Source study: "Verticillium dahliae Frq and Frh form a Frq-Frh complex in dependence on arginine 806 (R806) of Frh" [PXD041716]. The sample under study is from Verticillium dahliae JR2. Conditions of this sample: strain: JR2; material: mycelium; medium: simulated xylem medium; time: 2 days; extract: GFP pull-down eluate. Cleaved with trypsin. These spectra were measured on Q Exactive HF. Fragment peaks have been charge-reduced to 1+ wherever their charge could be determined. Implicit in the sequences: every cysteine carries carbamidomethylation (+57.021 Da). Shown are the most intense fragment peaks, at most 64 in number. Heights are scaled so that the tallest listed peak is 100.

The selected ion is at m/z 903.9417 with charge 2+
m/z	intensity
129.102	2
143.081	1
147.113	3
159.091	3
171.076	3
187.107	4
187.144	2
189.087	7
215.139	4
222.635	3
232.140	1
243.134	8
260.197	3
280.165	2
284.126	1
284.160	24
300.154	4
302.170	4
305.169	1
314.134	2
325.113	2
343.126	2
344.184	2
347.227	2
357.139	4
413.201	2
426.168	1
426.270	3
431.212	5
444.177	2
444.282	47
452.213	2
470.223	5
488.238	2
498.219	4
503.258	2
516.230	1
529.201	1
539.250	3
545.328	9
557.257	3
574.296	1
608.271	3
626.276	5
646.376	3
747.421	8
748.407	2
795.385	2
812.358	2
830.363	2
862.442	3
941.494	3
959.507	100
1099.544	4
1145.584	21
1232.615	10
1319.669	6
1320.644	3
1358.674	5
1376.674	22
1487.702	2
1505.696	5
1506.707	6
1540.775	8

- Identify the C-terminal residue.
  K (lysine).

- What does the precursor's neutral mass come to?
  Neutral mass = 2 × (m/z − 1.00728) = 1805.869 Da.

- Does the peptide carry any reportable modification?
  No.

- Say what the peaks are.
    129.102 y(1)-H2O
  147.113 y(1)
  159.091 imm(W)
  171.076 b(2)-H2O
  187.144 TI-CO internal
  189.087 b(2)
  215.139 TI internal
  243.134 IE internal
  260.197 y(2)
  284.160 b(3)-H2O
  300.154 IEG internal
  302.170 b(3)
  314.134 PDT internal
  344.184 TIE internal
  347.227 y(3)
  413.201 b(4)-H2O
  426.270 y(4)-H2O
  431.212 b(4)
  444.282 y(4)
  470.223 b(5)-H2O
  488.238 b(5)
  516.230 PDTTT internal
  545.328 y(5)
  557.257 b(6)-H2O
  646.376 y(6)
  747.421 y(7)
  830.363 b(8)-H2O
  862.442 y(8)
  941.494 y(9)-H2O
  959.507 y(9)
  1145.584 y(10)
  1232.615 y(11)
  1319.669 y(12)
  1358.674 y(13)-H2O
  1376.674 y(13)
  1487.702 y(14)-H2O
  1505.696 y(14)
  1506.707 y(14) isotope

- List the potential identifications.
  STIEGSSWPDTTTPSIK
P(correct): 0.99

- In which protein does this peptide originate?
  Amine oxidase domain-containing protein (VDGE_01286, A0A444RR86), residues 353 to 369 (shared; other genes: 1).

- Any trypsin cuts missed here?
  No missed sites.

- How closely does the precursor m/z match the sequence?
  The expected m/z is 903.9414, making the error +0.3 ppm.